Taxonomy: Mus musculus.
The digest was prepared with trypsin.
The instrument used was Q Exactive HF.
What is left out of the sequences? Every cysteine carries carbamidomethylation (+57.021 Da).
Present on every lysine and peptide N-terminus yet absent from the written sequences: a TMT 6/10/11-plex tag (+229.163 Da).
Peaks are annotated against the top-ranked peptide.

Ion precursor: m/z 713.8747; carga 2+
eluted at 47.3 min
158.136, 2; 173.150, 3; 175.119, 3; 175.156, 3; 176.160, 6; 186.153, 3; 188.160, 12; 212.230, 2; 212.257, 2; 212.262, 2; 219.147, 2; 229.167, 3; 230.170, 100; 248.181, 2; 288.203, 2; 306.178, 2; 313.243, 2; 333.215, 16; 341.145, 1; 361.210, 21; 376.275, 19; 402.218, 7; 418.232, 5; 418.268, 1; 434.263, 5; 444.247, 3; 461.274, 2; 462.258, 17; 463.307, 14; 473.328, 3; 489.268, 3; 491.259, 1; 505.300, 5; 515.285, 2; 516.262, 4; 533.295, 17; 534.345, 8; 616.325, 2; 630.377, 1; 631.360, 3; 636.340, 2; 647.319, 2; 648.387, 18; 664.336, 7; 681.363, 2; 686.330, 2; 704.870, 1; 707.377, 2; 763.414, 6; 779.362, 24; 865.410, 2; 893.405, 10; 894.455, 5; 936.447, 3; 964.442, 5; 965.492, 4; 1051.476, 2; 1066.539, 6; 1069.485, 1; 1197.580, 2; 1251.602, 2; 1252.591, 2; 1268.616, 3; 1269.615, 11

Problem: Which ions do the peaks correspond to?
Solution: 230.17 is whole tag | 333.22 is a1 | 361.21 is b1 | 376.28 is y1 | 434.26 is a2 | 444.25 is b2-H2O | 462.26 is b2 | 463.31 is y2 | 505.30 is a3 | 515.29 is b3-H2O | 533.30 is b3 | 534.35 is y3 | 630.38 is y4-H2O | 631.36 is y4-NH3 | 636.34 is a4 | 648.39 is y4 | 664.34 is b4 | 704.87 is parent-H2O++ | 763.41 is y5 | 779.36 is b5 | 865.41 is a6 | 893.41 is b6 | 894.46 is y6 | 936.45 is a7 | 964.44 is b7 | 965.49 is y7 | 1051.48 is b8 | 1066.54 is y8

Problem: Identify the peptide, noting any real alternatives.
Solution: MTAMDNASK - 0.99

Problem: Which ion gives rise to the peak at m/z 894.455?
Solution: mz=894.455; ion=y6; description=the last 6 residues (MDNASK), charge 1+

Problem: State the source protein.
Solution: ATP synthase F(1) complex subunit gamma, mitochondrial (Atp5f1c, Q91VR2), residues 254 to 262.

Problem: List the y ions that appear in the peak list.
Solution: y1, y2, y3, y4, y5, y6, y7 and y8.